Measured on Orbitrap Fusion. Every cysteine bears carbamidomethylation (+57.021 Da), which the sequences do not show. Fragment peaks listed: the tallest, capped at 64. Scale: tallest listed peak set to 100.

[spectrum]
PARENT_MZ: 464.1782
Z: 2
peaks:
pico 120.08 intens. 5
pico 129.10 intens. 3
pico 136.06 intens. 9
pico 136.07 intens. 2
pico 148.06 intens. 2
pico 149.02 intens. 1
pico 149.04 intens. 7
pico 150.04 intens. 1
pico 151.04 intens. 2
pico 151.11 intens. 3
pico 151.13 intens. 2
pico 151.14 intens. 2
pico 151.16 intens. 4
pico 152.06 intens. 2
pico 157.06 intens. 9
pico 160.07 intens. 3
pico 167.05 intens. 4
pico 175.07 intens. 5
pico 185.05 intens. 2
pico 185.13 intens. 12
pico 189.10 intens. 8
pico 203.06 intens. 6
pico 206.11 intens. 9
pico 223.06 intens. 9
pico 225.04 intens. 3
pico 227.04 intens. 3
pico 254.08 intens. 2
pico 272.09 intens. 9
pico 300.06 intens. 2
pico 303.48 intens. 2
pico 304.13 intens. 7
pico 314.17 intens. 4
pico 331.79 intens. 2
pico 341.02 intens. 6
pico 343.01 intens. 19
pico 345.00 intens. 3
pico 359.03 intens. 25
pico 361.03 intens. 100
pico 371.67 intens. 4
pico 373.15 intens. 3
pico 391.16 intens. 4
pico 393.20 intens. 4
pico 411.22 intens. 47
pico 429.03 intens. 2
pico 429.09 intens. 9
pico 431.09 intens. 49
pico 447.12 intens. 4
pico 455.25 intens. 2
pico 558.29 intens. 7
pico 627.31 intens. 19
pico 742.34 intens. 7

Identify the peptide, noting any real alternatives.
SDS[+79.9663]FPER[+10.0083]
Confidence: secure, 99%
Alternatives: none

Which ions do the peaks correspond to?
[(120.08, "imm F"), (175.07, "a2"), (185.05, "b2-H2O"), (185.13, "y1"), (203.06, "b2"), (272.09, "b3-H3PO4"), (314.17, "y2"), (371.67, "y6-H3PO4^2"), (393.20, "y3-H2O"), (411.22, "y3"), (558.29, "y4"), (627.31, "y5-H3PO4"), (742.34, "y6-H3PO4")]

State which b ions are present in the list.
b2.

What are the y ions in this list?
y1, y2, y3 and y4.

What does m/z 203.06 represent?
m/z 203.06, ion b2, the first 2 residues (SD), charge 1+.